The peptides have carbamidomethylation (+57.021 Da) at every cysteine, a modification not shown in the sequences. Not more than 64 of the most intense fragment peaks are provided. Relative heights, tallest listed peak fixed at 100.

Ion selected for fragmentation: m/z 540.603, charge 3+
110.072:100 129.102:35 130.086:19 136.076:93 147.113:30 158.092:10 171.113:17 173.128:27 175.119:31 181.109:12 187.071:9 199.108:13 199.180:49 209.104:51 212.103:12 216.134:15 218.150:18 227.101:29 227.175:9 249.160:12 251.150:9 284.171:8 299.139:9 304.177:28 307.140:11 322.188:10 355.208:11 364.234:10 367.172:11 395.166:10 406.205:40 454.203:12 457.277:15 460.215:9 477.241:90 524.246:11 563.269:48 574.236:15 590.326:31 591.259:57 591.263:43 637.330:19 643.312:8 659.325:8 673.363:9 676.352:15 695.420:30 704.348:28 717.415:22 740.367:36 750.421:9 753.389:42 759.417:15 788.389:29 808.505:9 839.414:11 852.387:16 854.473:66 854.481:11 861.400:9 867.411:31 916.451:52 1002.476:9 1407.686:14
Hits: {"PNQNHIYYIAGSSR": "near certain"}
Calculated mass: 1618.7852 Da; Intensity explained: 46%; Backbone bonds with an ion: 9 of 13
Fragment ions:
110.072	imm. H
136.076	imm. Y
158.092	y1-NH3+
175.119	y1+
212.103	b2+
251.150	int. HI
406.205	y4+
454.203	b4+
460.215	y5-NH3+
477.241	y5+
563.269	a5+
574.236	b5-NH3+
590.326	y6+
591.263	b5+
676.352	a6+
704.348	b6+
753.389	y7+
839.414	a7+
867.411	b7+
916.451	y8+

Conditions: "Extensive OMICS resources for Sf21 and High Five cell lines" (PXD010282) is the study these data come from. The study's record names Spodoptera frugiperda and Trichoplusia ni. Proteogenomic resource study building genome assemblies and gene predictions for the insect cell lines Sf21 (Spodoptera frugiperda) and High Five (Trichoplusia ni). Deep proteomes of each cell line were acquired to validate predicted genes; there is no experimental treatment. Sample conditions: strain: Sf21; material: cells; extract: tryptic peptides, high pH reversed-phase prefractionated; method: MaxQuant Andromeda peak list, HCD FTMS. Peptides were generated by digestion with trypsin. The peak lists were processed by MaxQuant, which moves fragments of known charge to their 1+ m/z.